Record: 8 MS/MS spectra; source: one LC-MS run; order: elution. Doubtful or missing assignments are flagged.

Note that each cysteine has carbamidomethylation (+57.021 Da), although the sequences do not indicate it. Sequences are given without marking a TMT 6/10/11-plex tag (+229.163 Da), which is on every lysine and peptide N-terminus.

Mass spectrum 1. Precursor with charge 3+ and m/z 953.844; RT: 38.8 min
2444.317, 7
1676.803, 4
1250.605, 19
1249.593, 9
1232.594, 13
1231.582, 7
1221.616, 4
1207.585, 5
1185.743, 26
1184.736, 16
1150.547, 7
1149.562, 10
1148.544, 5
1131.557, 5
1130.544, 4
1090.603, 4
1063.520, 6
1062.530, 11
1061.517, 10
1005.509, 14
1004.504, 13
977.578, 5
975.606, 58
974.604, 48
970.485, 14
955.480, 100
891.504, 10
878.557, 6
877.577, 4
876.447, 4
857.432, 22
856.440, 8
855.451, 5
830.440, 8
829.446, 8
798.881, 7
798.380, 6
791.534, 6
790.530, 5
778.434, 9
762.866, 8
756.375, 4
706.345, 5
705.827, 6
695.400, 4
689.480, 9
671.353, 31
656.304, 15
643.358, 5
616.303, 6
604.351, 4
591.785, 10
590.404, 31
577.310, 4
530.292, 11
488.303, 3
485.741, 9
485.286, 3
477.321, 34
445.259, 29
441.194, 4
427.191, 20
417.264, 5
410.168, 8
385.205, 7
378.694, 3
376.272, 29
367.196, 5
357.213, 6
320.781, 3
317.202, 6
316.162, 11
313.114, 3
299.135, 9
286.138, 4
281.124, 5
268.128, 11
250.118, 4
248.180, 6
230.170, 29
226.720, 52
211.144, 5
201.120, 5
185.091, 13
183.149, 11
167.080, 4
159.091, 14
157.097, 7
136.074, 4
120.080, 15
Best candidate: SQPEWFGSTPSNQPLPSTVLTK
Chance of being right: 0.99
Matched peaks: 120.08 = imm F, 159.09 = imm W, 230.17 = cleaved tag, 268.13 = int(STP-H2O), 281.12 = int(PSN-H2O), 286.14 = int(STP), 299.14 = int(PSN), 317.20 = b1, 376.27 = y1, 385.21 = int(PSTV), 417.26 = a2, 427.19 = int(PSNQ), 445.26 = b2, 477.32 = y2, 590.40 = y3, 643.36 = a4, 671.35 = b4, 689.48 = y4, 790.53 = y5, 829.45 = a5, 857.43 = b5, 891.50 = y15-NH3(2+), 974.60 = y7, 975.61 = y7 isotope, 1004.50 = b6, 1005.51 = b6 isotope, 1061.52 = b7, 1062.53 = b7 isotope, 1063.52 = b7 2nd isotope, 1130.54 = b8-H2O, 1131.56 = b8-H2O isotope, 1148.54 = b8, 1184.74 = y9, 1221.62 = a9, 1231.58 = b9-H2O, 1232.59 = b9-NH3, 1249.59 = b9

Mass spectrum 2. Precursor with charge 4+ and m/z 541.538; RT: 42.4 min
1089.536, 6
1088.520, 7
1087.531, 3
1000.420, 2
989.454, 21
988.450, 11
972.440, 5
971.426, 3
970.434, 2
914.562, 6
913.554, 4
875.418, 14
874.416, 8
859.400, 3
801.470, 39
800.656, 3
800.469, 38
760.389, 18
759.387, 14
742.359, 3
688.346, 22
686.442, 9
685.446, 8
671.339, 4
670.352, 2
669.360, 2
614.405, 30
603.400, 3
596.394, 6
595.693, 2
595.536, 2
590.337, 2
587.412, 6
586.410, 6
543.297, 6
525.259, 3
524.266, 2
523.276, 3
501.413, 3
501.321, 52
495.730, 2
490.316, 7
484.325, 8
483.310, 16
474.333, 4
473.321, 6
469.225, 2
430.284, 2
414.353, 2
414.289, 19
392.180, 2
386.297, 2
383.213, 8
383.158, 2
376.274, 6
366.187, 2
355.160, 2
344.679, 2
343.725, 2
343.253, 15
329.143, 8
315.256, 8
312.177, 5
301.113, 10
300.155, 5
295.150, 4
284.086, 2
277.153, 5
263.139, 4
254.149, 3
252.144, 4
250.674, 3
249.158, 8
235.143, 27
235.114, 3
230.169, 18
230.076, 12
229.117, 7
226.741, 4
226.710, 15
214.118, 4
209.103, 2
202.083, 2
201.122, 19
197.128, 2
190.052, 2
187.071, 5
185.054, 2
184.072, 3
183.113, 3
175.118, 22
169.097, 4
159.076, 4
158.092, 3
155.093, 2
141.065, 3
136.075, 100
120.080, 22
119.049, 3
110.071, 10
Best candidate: LASLADLYVNDAFGTAHR
Chance of being right: 0.99
Matched peaks: 110.07 = imm H, 120.08 = imm F, 136.08 = imm Y, 141.07 = int(AS-H2O), 158.09 = y1-NH3, 159.08 = int(AS), 175.12 = y1, 183.11 = int(SL-H2O), 187.07 = int(AD), 201.12 = int(SL), 202.08 = int(ND-CO), 209.10 = int(AH), 214.12 = int(VN), 229.12 = int(DL), 230.08 = int(ND), 230.17 = cleaved tag, 235.14 = int(YV-CO), 249.16 = int(LY-CO), 263.14 = int(YV), 277.15 = int(LY), 295.15 = y2-NH3, 300.16 = int(LAD), 301.11 = int(NDA), 312.18 = y2, 315.26 = a1, 329.14 = int(VND), 343.25 = b1, 344.68 = y6(2+), 366.19 = y3-NH3, 383.21 = y3, 386.30 = a2, 392.18 = int(DLY), 414.29 = b2, 473.32 = a3, 483.31 = b3-H2O, 501.32 = b3, 523.28 = y5-H2O, 586.41 = a4, 596.39 = b4-H2O, 614.41 = b4, 685.45 = b5, 688.35 = y6, 742.36 = y7-NH3, 759.39 = y7, 800.47 = b6, 801.47 = b6 isotope, 874.42 = y8, 875.42 = y16(2+), 913.55 = b7, 970.43 = y9-H2O, 971.43 = y9-NH3, 988.45 = y9, 1087.53 = y10

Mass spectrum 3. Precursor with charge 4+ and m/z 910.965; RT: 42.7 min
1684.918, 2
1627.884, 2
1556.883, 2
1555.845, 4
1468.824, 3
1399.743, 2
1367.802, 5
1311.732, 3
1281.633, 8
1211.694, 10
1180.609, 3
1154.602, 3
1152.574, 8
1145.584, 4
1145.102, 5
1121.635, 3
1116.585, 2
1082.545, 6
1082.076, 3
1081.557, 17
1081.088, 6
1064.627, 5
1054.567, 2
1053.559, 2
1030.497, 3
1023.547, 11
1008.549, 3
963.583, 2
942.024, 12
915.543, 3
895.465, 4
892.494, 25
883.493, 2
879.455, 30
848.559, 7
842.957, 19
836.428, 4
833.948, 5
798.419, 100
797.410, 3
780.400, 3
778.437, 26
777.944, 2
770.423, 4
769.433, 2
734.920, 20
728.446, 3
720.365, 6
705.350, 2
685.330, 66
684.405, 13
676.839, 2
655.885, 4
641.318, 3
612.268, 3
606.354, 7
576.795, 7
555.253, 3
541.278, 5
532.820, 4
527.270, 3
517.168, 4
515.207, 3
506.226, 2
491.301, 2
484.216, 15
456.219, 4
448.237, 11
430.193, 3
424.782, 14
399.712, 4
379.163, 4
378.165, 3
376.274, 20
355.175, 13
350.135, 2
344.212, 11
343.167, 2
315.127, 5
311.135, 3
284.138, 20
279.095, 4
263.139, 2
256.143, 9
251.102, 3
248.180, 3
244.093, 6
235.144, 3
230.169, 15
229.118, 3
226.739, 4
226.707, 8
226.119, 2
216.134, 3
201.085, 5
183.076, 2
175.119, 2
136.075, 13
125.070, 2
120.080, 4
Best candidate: NPEDIPWAEAGADYVVESTGVFTDKDK
Chance of being right: 0.99
Matched peaks: 120.08 = imm F, 136.08 = imm Y, 183.08 = int(AE-H2O), 201.09 = int(AE), 229.12 = int(DI), 230.17 = cleaved tag, 235.14 = int(YV-CO), 244.09 = int(GAD), 251.10 = int(DY-CO), 256.14 = int(PW-CO), 263.14 = int(YV), 279.10 = int(DY), 284.14 = int(PW), 315.13 = int(AGAD), 344.21 = b1, 350.14 = int(ADY), 355.18 = int(PWA), 376.27 = y1, 378.17 = int(DYV), 424.78 = y3(2+), 484.22 = int(PWAE), 491.30 = y2, 532.82 = y5(2+), 555.25 = int(PWAEA), 606.35 = y6(2+), 612.27 = int(PWAEAG), 655.89 = y7(2+), 684.41 = y8(2+), 685.33 = b4, 734.92 = y9(2+), 769.43 = y10-H2O(2+), 770.42 = a5, 778.44 = y10(2+), 780.40 = b5-H2O, 798.42 = b5, 833.95 = y11-H2O(2+), 842.96 = y11(2+), 848.56 = y3, 883.49 = y12-H2O(2+), 892.49 = y12(2+), 895.47 = b6, 942.02 = y13(2+), 963.58 = y4, 1023.55 = y14(2+), 1053.56 = a7, 1054.57 = a7 isotope, 1064.63 = y5, 1081.09 = y15(2+), 1081.56 = b7, 1082.55 = b7 isotope, 1116.59 = y16(2+), 1145.10 = y17(2+), 1152.57 = b8, 1180.61 = y18(2+), 1211.69 = y6, 1281.63 = b9, 1367.80 = y8, 1468.82 = y9, 1555.85 = y10, 1684.92 = y11

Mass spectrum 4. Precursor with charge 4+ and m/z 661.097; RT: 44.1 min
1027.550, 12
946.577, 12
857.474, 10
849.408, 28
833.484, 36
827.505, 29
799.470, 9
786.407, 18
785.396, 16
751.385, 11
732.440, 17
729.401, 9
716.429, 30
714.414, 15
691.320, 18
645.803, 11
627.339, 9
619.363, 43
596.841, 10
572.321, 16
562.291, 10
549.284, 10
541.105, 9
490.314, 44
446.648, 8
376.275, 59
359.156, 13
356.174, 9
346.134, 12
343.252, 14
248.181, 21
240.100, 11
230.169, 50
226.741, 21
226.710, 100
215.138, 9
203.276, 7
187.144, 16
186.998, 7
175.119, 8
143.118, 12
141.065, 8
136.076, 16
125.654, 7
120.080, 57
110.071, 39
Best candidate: M[Oxidation]ANETGLDFTEQIITLENK
Chance of being right: 0.99
Matched peaks: 120.08 = imm F, 230.17 = cleaved tag, 359.16 = int(TEQ), 376.28 = y1, 490.31 = y2, 549.28 = y17(4+), 562.29 = b3, 619.36 = y3, 691.32 = b4, 714.41 = y4-H2O, 732.44 = y4, 785.40 = b6-CH4SO, 833.48 = y5, 849.41 = b6, 946.58 = y6

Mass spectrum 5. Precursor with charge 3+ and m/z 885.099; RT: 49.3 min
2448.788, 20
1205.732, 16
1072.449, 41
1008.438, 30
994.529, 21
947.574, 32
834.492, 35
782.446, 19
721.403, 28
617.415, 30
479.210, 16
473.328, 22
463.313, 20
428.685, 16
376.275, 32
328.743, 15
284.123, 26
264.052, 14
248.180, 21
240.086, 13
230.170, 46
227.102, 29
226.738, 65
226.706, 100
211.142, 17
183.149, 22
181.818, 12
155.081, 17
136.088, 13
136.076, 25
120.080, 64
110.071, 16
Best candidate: M[Oxidation]SNYDTDVFMPIFDDIQK
Chance of being right: 0.60
Matched peaks: 120.08 = imm F, 136.08 = imm Y, 230.17 = cleaved tag, 376.28 = y1, 617.42 = y3, 782.45 = y11-H2O(2+), 994.53 = y6, 1008.44 = b7-CH4SO, 1072.45 = b7

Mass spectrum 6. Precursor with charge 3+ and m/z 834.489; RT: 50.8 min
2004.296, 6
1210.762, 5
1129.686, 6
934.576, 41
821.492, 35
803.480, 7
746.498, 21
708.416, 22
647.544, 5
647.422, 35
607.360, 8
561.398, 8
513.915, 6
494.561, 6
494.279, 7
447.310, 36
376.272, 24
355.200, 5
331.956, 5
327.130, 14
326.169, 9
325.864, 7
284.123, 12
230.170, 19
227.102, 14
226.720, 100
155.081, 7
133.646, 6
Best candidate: YTITLLPGDGIGPEVVSIAK
Chance of being right: 0.90
Matched peaks: 155.08 = int(PG), 227.10 = int(PE), 230.17 = cleaved tag, 284.12 = int(GPE), 326.17 = int(PEV), 327.13 = int(PGDG), 376.27 = y1, 447.31 = y2, 494.28 = b2, 607.36 = b3, 647.42 = y4, 708.42 = b4, 746.50 = y5, 803.48 = b5-H2O, 821.49 = b5, 934.58 = b6

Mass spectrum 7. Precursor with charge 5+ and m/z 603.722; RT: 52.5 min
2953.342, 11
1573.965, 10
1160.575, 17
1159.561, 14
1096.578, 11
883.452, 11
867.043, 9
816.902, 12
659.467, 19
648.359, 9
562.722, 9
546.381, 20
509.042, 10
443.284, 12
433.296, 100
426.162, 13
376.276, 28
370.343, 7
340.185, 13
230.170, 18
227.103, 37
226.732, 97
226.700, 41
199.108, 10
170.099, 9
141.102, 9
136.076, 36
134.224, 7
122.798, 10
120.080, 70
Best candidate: M[Oxidation]SIASFYNPGSDSVIFPAPELIGK
Chance of being right: 0.90
Matched peaks: 120.08 = imm F, 136.08 = imm Y, 199.11 = int(PE-CO), 227.10 = int(PE), 230.17 = cleaved tag, 340.19 = int(PEL), 376.28 = y1, 433.30 = y2, 443.28 = y6(2+), 546.38 = y3, 648.36 = b4, 659.47 = y4, 1159.56 = b8, 1160.58 = b8 isotope

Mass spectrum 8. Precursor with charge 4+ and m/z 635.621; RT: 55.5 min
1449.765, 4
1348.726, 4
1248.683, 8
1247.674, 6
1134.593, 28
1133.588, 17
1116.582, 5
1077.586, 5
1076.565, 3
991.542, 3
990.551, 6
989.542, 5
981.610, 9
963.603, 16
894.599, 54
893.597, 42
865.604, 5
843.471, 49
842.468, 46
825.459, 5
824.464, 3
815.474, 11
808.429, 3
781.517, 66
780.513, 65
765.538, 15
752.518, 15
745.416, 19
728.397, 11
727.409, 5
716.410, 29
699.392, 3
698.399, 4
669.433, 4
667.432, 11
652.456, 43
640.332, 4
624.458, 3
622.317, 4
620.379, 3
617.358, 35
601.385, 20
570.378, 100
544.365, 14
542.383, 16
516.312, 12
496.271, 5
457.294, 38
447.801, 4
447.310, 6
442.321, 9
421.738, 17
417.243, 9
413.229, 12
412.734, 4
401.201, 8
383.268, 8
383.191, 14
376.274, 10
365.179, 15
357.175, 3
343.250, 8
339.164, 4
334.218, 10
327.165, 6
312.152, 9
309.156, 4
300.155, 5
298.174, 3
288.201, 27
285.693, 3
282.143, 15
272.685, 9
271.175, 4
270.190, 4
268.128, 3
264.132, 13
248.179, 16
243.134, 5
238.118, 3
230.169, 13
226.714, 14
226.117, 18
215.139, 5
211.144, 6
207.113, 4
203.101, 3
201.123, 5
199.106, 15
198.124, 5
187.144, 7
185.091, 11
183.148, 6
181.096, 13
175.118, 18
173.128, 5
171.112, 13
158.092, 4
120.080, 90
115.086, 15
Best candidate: LNLPILPTTTIGSFPQTVELR
Chance of being right: 0.99
Matched peaks: 120.08 = imm F, 158.09 = y1-NH3, 171.11 = int(IG), 173.13 = int(TV-CO), 175.12 = y1, 181.10 = int(PT-H2O), 183.15 = int(LP-CO), 185.09 = int(TT-H2O), 187.14 = int(TI-CO), 198.12 = int(PQ-CO), 199.11 = int(PT), 201.12 = int(TV), 203.10 = int(TT), 211.14 = int(LP), 215.14 = int(TI), 226.12 = int(PQ), 230.17 = cleaved tag, 243.13 = int(EL), 270.19 = y2-H2O, 271.18 = y2-NH3, 282.14 = int(PTT-H2O), 288.20 = y2, 300.16 = int(PTT), 309.16 = int(PQT-H2O), 327.17 = int(PQT), 343.25 = b1, 401.20 = int(PTTT), 412.73 = y7-H2O(2+), 413.23 = y7-NH3(2+), 417.24 = y3, 421.74 = y7(2+), 457.29 = b2, 516.31 = y4, 542.38 = a3, 570.38 = b3, 617.36 = y5, 667.43 = b4, 727.41 = y6-H2O, 745.42 = y6, 752.52 = a5, 780.51 = b5, 781.52 = b5 isotope, 824.46 = y7-H2O, 842.47 = y7, 843.47 = y7 isotope, 865.60 = a6, 893.60 = b6, 989.54 = y8, 990.55 = y8 isotope, 991.54 = y8 2nd isotope, 1076.57 = y9, 1133.59 = y10

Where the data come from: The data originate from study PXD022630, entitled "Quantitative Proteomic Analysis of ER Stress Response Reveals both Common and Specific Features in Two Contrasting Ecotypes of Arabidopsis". The biological material was derived from Arabidopsis thaliana. Sample details: material: whole seedlings. For digestion, trypsin was used. Instrument used: Q Exactive. Fragmentation used: HCD.